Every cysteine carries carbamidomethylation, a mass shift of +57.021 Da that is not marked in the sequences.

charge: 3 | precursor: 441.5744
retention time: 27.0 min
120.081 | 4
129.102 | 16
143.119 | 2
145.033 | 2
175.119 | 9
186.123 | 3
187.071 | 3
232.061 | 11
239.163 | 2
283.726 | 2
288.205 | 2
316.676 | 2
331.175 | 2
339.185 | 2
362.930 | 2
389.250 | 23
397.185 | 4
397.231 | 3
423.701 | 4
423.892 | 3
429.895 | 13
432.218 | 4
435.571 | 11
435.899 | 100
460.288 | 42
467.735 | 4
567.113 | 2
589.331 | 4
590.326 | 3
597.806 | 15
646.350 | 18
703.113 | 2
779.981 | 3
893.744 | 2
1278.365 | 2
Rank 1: KGKFSEGEATLR
Conf.: 99%
Not ruled out: none in contention
Mods: none; Molecular formula: C57H95N17O19; Calculated mass: 1321.6990 Da; Precursor mass error: +1.8 ppm; Share of listed intensity explained: 76%; Protein: Glutamine--tRNA ligase (QARS1, P47897); Protein positions: 392-403; Species: Homo sapiens; Observed mass: 1321.701 Da
Fragment matches: y1+ = 175.119 | y2+ = 288.205 | y3+ = 389.250 | y4+ = 460.288 | y5+ = 589.331 | y6+ = 646.350 | y11++ = 597.806 | b2+ = 186.123 | b6++ = 339.185 | b8++ = 432.218 | b9++ = 467.735 | b8-NH3++ = 423.701 | p-H2O+++ = 435.571 | p-NH3+++ = 435.899 | int. EG = 187.071 | immonium F = 120.081

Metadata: Species: Homo sapiens. Proteolysis: trypsin. The spectra were recorded with HCD fragmentation.